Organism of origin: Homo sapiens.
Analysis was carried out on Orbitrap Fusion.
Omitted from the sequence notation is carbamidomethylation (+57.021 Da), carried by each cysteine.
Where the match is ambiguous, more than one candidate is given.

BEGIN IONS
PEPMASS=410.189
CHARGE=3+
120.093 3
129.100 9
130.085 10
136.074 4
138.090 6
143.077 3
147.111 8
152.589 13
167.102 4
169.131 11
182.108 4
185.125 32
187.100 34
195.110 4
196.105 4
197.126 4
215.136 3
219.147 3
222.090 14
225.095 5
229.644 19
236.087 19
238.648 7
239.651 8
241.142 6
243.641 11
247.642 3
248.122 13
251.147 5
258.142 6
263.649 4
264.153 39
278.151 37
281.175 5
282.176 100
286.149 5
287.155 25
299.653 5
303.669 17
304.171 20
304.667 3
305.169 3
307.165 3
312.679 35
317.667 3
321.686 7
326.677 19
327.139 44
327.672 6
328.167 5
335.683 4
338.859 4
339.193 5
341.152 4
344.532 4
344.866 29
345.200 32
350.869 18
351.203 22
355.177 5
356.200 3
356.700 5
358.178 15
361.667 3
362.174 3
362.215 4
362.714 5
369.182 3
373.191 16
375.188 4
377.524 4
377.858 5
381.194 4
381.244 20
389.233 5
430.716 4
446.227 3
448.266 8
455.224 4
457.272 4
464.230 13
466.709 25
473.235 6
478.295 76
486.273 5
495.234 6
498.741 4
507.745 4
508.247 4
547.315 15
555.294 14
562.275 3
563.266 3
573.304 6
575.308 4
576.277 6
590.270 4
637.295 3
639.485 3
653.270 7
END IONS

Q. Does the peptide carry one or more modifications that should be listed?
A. Yes. On the peptide: a heavy SILAC label on R2, phosphorylation on S3, phosphorylation on S5 and a heavy SILAC label on R9.

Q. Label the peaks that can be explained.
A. [(185.125, "y(1) +R[+10.0083]"), (282.176, "y(2) +P"), (381.244, "y(3) +V"), (478.295, "y(4) +P"), (239.651, "y(4)^2"), (304.171, "b(2) +HR[+10.0083]"), (152.589, "b(2)^2"), (236.087, "b(3)^2 +S[+79.9663]"), (547.315, "y(5)-98"), (373.191, "b(3)-98"), (187.100, "b(3)-98^2"), (486.273, "b(4)-98"), (243.641, "b(4)-98^2"), (653.270, "b(5)-98"), (327.139, "b(5)-98^2"), (377.524, "p-98^3"), (169.131, "internal PV-28"), (197.126, "internal PV"), (305.169, "b(2) isotope"), (377.858, "p-98^3 isotope")]

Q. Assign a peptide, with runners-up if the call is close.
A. HR[+10.0083]S[+79.9663]LS[+79.9663]PVPR[+10.0083]
Confidence: 99%

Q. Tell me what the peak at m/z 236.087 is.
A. m/z 236.087: b(3)^2, the first 3 residues (HRS), charge 2+.